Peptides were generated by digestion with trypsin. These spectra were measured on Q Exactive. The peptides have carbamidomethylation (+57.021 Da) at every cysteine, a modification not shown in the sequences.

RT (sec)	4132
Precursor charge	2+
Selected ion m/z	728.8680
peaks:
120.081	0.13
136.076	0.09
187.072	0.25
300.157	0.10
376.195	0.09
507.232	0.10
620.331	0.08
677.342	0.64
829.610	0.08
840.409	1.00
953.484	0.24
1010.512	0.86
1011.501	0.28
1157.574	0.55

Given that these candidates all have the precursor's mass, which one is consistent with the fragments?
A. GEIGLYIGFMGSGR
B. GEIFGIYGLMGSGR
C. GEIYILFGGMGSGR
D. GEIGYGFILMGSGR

Select B (GEIFGIYGLMGSGR). Match counts for b and y ions: 5 for A, 9 for B, 5 for C and 5 for D.

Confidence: confident
Annotated peaks:
* 376.20 = y4
* 507.23 = y5
* 677.34 = y7
* 840.41 = y8
* 953.48 = y9
* 1010.51 = y10
* 1157.57 = y11
* 187.07 = b2
* 300.16 = b3
* 120.08 = imm F
* 136.08 = imm Y